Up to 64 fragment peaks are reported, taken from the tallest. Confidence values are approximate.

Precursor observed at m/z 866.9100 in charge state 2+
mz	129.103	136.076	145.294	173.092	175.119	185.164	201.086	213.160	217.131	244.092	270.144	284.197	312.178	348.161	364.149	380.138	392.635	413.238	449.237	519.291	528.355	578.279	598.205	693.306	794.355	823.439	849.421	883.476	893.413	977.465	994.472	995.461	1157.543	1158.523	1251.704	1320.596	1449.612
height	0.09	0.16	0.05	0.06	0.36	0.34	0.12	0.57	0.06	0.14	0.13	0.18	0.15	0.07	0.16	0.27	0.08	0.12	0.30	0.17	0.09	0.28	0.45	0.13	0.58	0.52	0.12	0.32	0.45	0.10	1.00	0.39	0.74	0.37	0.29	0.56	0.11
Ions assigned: y1 +R at 175.119, y2 +H at 312.178, y3 +H at 449.237, y4 +E at 578.279, y5 +D at 693.306, y6 +T at 794.355, y7 +V at 893.413, y8 +T at 994.472, y9 +Y at 1157.543, y10 +Y at 1320.596, b2 +VL at 213.160, b3 +A at 284.197, b4 +Q(deam) at 413.238, a2 at 185.164, int AQ(deam)-CO at 173.092, int AQ(deam) at 201.086, int AQ(deam)Y at 364.149, imm. Y at 136.076
Suggested sequence: VLAQ(deam)YYTVTDEHHR (fairly confident, 85%)
Modified residues: deamidation on Q4
Elemental formula: C77H113N21O25
Calculated monoisotopic mass: 1731.8216 Da
Share of listed intensity explained: 62%
Cleavages seen: 12 of 13
Precursor neutral mass: 1731.805 Da
Order not fixed by the main ion series: V1-L2

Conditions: Source species: Homo sapiens. The enzyme used for digestion was trypsin. The spectra were recorded with HCD fragmentation.